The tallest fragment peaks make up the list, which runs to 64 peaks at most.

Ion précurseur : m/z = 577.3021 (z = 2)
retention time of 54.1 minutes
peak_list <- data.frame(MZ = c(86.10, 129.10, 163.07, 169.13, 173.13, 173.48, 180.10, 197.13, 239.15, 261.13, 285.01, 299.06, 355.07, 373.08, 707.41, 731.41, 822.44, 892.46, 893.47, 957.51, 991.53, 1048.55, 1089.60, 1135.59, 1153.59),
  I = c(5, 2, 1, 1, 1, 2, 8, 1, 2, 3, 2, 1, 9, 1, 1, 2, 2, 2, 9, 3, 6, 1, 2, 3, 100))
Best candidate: LM(ox)ADGKIFVGS [99%]
Modifications: oxidation on M2; Elemental formula: C51H84N12O16S; Calculated monoisotopic mass: 1152.5849 Da; Precursor mass error: +4.1 ppm; Cleavages seen: 6 of 10; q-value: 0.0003; Taxon: Homo sapiens; Observed mass: 1152.590 Da; Stretches of unproven order: L1-M2, G5-F8
Peaks accounted for: 86.10 L/I immonium, 163.07 y2+, 197.13 b2-CH4SO+, 261.13 b2+, 707.41 y7+, 822.44 y8+, 892.46 b8+, 893.47 y9+, 991.53 b9+, 1048.55 b10+, 1153.59 p+

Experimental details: Species of origin: Homo sapiens. HLA-I complexes from SK-N-MC/HLA-A*02:01 cells were immunoprecipitated (bb7.2 then w6/32) and acid-eluted. Peptides were fractionated on monolithic C18 RP-HPLC into pools, then analysed label-free on an Orbitrap Fusion. Experimental condition: run type: fraction series; strain: SK-N-MC expressing HLA-A*02:01; material: cells; health: Ewing sarcoma; treatment: untreated; extract: HLA class I peptides (bb7.2 immunoprecipitation); fraction: 7. Enzyme field: none; sample not digested. Recorded on Orbitrap Fusion.